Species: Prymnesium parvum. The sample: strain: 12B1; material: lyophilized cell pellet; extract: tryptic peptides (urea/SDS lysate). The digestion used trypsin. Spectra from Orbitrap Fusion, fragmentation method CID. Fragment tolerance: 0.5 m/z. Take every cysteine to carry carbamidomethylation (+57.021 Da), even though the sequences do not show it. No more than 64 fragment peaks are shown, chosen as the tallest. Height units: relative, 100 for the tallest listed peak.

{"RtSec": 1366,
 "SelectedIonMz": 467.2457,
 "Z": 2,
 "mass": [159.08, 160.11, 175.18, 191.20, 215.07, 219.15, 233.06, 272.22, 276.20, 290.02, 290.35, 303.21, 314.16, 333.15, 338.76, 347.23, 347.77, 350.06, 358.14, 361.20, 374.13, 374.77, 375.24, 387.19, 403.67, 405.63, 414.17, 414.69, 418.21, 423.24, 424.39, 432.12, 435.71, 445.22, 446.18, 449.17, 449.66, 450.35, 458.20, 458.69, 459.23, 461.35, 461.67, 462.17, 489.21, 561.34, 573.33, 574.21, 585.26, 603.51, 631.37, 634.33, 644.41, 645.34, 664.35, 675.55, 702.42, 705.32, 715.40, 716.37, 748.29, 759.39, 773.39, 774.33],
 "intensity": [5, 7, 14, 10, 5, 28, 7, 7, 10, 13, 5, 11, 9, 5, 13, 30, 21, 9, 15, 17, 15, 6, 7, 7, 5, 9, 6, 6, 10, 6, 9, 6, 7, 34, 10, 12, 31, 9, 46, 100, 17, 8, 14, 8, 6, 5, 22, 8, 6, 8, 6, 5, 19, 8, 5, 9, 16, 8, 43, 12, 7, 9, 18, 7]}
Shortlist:
- FAAAQAAQR | 99%
Theoretical neutral mass: 932.4828 Da
Precursor mass error: -6.4 ppm
Intensity explained: 46%
Backbone bonds with an ion: 7 of 8
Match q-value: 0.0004
Protein match: TRPM SLOG domain-containing protein (AB1Y20_017766, A0AB34JL61)
Location: 173-181
Species: Prymnesium parvum
What each peak is: 175.18 [y1] | 191.20 [a2] | 219.15 [b2] | 272.22 [b3-H2O] | 290.02 [b3] | 303.21 [y2] | 361.20 [b4] | 374.13 [y3] | 445.22 [y4] | 446.18 [y4 isotope] | 458.69 [parent-H2O++] | 489.21 [b5] | 573.33 [y5] | 574.21 [y5 isotope] | 631.37 [b7] | 644.41 [y6] | 645.34 [y6 isotope] | 715.40 [y7] | 716.37 [y7 isotope] | 759.39 [b8]